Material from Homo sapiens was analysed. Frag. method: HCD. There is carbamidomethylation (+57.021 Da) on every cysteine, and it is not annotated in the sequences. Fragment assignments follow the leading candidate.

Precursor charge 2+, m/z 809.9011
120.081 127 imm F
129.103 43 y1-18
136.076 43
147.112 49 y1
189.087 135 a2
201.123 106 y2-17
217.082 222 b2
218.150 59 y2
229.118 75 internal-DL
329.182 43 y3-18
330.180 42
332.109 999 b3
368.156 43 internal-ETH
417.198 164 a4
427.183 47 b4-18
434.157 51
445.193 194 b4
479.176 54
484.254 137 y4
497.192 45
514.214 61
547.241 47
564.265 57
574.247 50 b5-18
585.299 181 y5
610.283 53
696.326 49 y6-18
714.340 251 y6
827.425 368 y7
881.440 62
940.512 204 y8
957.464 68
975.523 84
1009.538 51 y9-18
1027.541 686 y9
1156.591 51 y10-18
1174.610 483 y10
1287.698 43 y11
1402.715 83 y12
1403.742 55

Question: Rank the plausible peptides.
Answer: SEDLFSLIETHEAK (99%)

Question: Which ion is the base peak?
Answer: The ion b3 gives the peak at m/z 332.109; it corresponds to the first 3 residues (SED), charge 1+.

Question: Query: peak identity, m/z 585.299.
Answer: The ion observed at m/z 585.299 is y5. It represents the last 5 residues (THEAK), charge 1+.

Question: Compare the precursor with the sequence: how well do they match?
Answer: Taking 809.9016 as the calculated m/z, the error equals -0.6 ppm.